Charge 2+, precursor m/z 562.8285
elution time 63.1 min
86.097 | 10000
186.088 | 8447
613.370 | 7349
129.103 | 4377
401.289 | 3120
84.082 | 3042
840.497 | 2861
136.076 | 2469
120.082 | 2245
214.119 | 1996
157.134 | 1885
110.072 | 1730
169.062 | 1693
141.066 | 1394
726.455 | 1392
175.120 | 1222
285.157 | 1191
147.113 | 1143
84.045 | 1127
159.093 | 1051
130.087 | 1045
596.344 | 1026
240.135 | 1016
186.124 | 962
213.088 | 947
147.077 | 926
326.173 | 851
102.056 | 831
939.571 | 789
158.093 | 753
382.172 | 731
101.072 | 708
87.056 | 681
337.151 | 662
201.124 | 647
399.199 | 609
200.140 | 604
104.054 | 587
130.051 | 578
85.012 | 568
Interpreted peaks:
mz,ion
175.120,y(1)
613.370,y(5)
726.455,y(6)
840.497,y(7)
939.571,y(8)
186.088,b(2)
285.157,b(3)
399.199,b(4)
596.344,y(5)-17
169.062,b(2)-17
382.172,b(4)-17
158.093,a(2)
186.124,internal NV-28
214.119,internal NV
86.097,Imm-L/I
87.056,Imm-N
Likeliest peptide: ANVNIPD(me)IVR (50%)
Observed mass: 1123.642 Da

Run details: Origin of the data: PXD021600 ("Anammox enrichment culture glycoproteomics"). Species in the dataset: Candidatus Kuenenia stuttgartensis and Candidatus Brocadia sapporoensis. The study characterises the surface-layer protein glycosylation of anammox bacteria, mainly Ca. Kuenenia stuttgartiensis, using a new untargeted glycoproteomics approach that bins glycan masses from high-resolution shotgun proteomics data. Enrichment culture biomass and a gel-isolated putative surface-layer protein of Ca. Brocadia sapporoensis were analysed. Conditions of this sample: material: enrichment culture biomass. The peptides come from proteins digested with trypsin. Precursors were fragmented using HCD; instrument: Q Exactive.